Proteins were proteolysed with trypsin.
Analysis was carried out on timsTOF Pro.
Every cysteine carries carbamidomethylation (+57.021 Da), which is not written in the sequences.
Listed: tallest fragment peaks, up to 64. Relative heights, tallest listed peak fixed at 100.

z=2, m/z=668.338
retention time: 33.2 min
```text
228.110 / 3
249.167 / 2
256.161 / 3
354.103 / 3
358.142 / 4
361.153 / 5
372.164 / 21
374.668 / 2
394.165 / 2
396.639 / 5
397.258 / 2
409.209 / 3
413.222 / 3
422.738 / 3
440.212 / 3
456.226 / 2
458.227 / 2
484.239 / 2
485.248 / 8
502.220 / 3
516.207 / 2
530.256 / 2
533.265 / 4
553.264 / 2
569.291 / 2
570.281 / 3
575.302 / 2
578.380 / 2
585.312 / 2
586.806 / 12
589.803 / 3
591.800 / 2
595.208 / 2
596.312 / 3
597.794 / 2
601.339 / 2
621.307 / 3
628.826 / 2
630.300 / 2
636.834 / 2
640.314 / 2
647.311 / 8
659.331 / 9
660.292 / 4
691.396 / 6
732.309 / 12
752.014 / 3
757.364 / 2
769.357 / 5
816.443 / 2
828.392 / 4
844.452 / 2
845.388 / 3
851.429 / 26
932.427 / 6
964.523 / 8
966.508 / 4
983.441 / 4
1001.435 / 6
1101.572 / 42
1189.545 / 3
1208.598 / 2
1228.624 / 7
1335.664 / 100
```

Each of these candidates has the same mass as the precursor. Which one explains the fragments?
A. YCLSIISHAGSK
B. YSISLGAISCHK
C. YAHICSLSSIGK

It's C: YAHICSLSSIGK.

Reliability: confident, 99%
Explained peaks:
361.153  internal ICS
372.164  b3
485.248  b4
586.806  y11++
659.331  precursor-H2O++
691.396  y7
732.309  b6
845.388  b7
851.429  y8
932.427  b8
964.523  y9
1001.435  b9-H2O
1101.572  y10
1189.545  b11
1335.664  precursor